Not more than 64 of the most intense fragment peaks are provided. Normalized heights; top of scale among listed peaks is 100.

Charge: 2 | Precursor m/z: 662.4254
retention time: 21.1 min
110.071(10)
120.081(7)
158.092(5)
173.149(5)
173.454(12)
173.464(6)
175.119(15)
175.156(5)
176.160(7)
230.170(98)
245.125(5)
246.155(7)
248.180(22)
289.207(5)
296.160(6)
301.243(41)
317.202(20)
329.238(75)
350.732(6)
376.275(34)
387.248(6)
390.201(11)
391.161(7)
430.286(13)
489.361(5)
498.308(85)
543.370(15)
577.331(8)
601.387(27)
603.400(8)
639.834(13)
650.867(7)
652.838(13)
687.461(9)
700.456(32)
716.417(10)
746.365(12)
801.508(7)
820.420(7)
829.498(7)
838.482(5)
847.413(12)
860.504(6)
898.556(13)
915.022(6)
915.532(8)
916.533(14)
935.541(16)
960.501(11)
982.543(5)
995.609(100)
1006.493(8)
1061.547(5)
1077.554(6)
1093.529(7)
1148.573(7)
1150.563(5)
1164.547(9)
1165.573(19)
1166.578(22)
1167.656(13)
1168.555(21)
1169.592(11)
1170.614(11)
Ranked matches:
1) (+229.16)-VPPTPNLK(+229.16) | 99%
PTMs: a TMT 6/10/11-plex tag on the N-terminus and a TMT 6/10/11-plex tag on K8 | Chemical formula: C56[13C]8H108N12[15N]2O15 | Theoretical neutral mass: 1322.8328 Da | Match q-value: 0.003
Peak assignments: 230.17 tag ion; 296.16 internal PPT; 301.24 a1; 329.24 b1; 350.73 y4++; 376.28 y1; 489.36 y2; 498.31 y7++; 603.40 y3; 700.46 y4; 801.51 y5; 898.56 y6; 995.61 y7

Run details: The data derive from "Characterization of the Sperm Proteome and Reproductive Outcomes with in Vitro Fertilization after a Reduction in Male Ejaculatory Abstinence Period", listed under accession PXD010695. Sample from Homo sapiens. Conditions of this sample: material: sperm from semen; clinical group: normal. Enzyme used for proteolysis: trypsin. The peptide ions were fragmented by HCD; the mass spectrometer was Orbitrap Fusion.